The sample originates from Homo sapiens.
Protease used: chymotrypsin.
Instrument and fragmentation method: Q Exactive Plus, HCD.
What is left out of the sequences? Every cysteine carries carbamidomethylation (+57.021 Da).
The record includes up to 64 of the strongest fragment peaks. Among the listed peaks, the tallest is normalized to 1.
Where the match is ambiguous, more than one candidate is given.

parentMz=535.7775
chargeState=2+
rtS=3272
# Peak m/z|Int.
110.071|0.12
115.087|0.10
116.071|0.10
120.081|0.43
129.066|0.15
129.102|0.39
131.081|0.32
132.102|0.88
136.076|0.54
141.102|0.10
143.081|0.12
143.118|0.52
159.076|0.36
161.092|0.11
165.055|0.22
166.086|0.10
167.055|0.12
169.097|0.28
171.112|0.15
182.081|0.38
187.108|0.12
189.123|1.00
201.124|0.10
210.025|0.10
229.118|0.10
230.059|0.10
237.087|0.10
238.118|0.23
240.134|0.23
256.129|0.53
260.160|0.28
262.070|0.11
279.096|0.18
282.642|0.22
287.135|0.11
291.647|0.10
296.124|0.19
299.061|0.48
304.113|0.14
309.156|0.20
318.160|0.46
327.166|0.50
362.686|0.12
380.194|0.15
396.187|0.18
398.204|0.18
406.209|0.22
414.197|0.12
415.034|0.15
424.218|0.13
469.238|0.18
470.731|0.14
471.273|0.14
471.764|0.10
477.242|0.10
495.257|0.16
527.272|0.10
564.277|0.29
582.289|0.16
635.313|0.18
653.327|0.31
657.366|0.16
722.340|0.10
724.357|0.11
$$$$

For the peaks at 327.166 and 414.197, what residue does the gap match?
The distance between the peaks is 87.031, which fits the residue mass of serine (S), 87.032.

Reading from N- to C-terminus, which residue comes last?
It is leucine or isoleucine (L/I).

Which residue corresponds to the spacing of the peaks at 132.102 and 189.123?
Spacing 57.021 -> glycine (G), residue mass 57.021.

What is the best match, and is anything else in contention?
SAPASPAASAAGL
Est. probability: 99%

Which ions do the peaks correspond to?
189.123 -> y2+; 132.102 -> y1+; 256.129 -> b3+; 327.166 -> b4+; 159.076 -> b2+; 131.081 -> a2+; 653.327 -> b8+; 564.277 -> b7-H2O+; 260.160 -> y3+; 169.097 -> int AP; 238.118 -> b3-H2O+; 240.134 -> int APA; 309.156 -> b4-H2O+; 398.204 -> int PAASA; 396.187 -> b5-H2O+; 635.313 -> b8-H2O+; 469.238 -> int PAASAA; 495.257 -> int PASPAA; 582.289 -> b7+; 171.112 -> y2-H2O+; 129.066 -> int AG; 424.218 -> int PASPA; 143.081 -> int AA; 414.197 -> b5+; 287.135 -> int SAAG; 722.340 -> b9-H2O+; 141.102 -> int AP-CO; 115.087 -> int AA-CO

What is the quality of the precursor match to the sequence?
Computed m/z 535.7775, giving +0.1 ppm error.